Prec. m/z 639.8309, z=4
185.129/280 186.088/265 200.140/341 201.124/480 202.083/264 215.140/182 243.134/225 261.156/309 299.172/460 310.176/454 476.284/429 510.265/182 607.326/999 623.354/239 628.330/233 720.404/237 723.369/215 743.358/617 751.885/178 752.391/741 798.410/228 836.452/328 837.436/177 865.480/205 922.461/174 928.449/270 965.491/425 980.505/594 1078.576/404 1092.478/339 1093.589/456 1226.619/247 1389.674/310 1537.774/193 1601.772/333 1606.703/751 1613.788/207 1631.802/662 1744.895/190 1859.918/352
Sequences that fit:
  NALVSNVNIELYNALHYHMVNK (confidence 90%)
Modifications: none; Formula: C114H178N32O33S; Monoisotopic mass: 2555.2955 Da; Error: -0.4 ppm; Bonds covered: 10 of 21; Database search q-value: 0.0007; Taxon: Danio rerio
Fragment annotation:
y2: 261.156
y5: 628.330
y7: 928.449
y10: 1226.619
y11: 1389.674
y12²⁺: 751.885
y13: 1631.802
y14: 1744.895
b2: 186.088
b3: 299.172
y13-H2O: 1613.788

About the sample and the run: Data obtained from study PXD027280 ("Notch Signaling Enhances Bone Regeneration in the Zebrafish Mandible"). The sample was obtained from Danio rerio. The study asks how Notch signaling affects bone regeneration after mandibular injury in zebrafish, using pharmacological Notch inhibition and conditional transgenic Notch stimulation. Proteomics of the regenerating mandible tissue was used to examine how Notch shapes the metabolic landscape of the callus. The sample: material: regenerating mandible tissue. The peptides come from proteins digested with trypsin. Instrument | Q Exactive HF. Fragment peaks have been charge-reduced to 1+ wherever their charge could be determined.